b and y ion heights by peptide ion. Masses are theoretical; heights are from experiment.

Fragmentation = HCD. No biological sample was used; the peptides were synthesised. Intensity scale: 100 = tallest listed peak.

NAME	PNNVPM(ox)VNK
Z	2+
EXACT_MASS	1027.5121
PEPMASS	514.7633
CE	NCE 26
147.113[9] y1
212.103[30] b2
261.156[10] y2
302.660[1] y5++
326.146[28] b3
360.224[4] y3
425.214[45] b4
466.237[3] y8++
507.260[4] y4
522.267[1] b5
604.312[100] y5
669.302[4] b6
703.381[11] y6
768.371[5] b7
817.424[25] y7
882.414[2] b8
931.467[18] y8

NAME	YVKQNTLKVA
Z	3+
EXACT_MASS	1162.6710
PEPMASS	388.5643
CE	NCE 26
189.123[40] y2
215.655[2] y4++
260.150[2] b4++
263.139[24] b2
266.179[6] y5++
317.171[2] b5++
317.218[40] y3
367.695[4] b6++
391.234[4] b3
430.302[39] y4
451.277[100] y8++
488.285[2] b8++
500.811[89] y9++
519.293[13] b4
531.350[13] y5
537.819[4] b9++
633.336[9] b5
645.393[11] y6
734.383[4] b6
773.452[19] y7
847.467[5] b7
901.547[2] y8

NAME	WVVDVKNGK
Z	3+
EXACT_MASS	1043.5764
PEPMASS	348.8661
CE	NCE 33
147.113[40] y1
204.134[32] y2
223.640[5] y4++
273.174[38] y5++
286.155[9] b2
318.177[100] y3
330.687[10] y6++
380.222[8] y7++
446.272[93] y4
545.341[28] y5
660.367[50] y6
759.436[12] y7

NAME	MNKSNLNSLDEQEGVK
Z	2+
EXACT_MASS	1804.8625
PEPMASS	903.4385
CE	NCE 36
147.113[83] y1
246.091[47] b2
303.203[100] y3
432.245[50] y4
461.218[18] b4
560.304[48] y5
688.345[17] b6
689.346[73] y6
804.373[60] y7
917.457[19] y8
1004.490[50] y9
1118.532[72] y10
1432.691[18] y13

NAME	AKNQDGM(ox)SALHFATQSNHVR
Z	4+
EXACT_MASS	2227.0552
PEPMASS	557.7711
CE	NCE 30
175.119[21] y1
200.139[100] b2
206.127[16] y3++
274.187[24] y2
306.664[15] y5++
314.182[24] b3
399.535[50] y10+++
411.246[34] y3
456.736[23] y8++
525.289[29] y4
530.270[71] y9++
538.932[17] y14+++
585.272[27] b11++
596.281[38] y16+++
598.800[95] y10++
612.321[59] y5
638.967[19] y17+++
655.342[26] y11++
676.982[73] y18+++
690.860[28] y12++
694.325[26] b13++
734.376[57] y13++
740.380[22] y6
744.849[16] b14++
836.405[30] y15++
893.918[66] y16++
912.465[29] y8
919.394[14] b9
1059.533[23] y9

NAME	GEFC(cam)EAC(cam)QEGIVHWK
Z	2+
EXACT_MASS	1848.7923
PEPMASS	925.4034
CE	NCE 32
147.113[11] y1
187.071[27] b2
333.192[62] y2
334.140[28] b3
470.251[100] y3
494.170[8] b4
569.319[46] y4
614.301[2] y10++
623.213[8] b5
678.822[2] y11++
682.404[6] y5
694.250[8] b6
739.425[48] y6
758.837[19] y12++
832.371[18] y13++
854.281[7] b7
868.468[28] y7
996.526[18] y8
1111.382[2] b9
1156.557[70] y9
1227.594[77] y10
1281.487[2] b11
1356.636[40] y11
1516.667[20] y12
1517.615[8] b13
1663.736[3] y13